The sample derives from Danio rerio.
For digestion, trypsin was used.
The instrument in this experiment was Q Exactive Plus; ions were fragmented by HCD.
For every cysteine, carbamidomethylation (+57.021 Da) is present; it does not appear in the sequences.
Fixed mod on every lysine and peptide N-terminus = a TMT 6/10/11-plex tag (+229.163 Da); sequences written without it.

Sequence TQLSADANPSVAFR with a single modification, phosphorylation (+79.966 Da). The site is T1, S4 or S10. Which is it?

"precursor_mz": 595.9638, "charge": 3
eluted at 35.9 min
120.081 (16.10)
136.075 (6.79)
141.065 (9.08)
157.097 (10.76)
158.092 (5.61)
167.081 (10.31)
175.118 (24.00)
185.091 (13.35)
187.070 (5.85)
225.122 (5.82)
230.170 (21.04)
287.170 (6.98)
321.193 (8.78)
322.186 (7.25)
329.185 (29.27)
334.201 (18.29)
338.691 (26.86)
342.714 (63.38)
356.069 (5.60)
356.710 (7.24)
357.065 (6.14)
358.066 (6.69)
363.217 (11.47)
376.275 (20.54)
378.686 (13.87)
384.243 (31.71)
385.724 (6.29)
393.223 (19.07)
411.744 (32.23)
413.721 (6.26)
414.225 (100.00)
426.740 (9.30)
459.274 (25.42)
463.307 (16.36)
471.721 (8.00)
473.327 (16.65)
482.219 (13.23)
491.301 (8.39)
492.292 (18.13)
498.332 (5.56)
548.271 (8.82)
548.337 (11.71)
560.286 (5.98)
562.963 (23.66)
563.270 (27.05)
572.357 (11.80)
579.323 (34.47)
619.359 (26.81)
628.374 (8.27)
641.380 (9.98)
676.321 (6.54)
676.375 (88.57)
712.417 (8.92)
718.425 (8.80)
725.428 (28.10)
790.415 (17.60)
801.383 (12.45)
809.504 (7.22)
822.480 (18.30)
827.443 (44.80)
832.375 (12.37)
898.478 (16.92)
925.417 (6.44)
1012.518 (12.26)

The modification is located at S4, i.e. TQLS(ph)ADANPSVAFR. Fits S4, not T1: b2 at 459.274 and b3 at 572.357. Modification at S4 explains y6++ at 338.691, y5 at 579.323 and y6 at 676.375; modification at S10 does not.

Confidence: 0.99
What each peak is: 120.081 imm F, 158.092 y1-NH3, 175.118 y1, 230.170 cleaved tag, 322.186 y2, 338.691 y6++, 393.223 y3, 459.274 b2, 492.292 y4, 572.357 b3, 579.323 y5, 641.380 b4-H3PO4, 676.375 y6, 712.417 b5-H3PO4, 790.415 y7, 827.443 b6-H3PO4, 898.478 b7-H3PO4, 925.417 b6, 1012.518 b8-H3PO4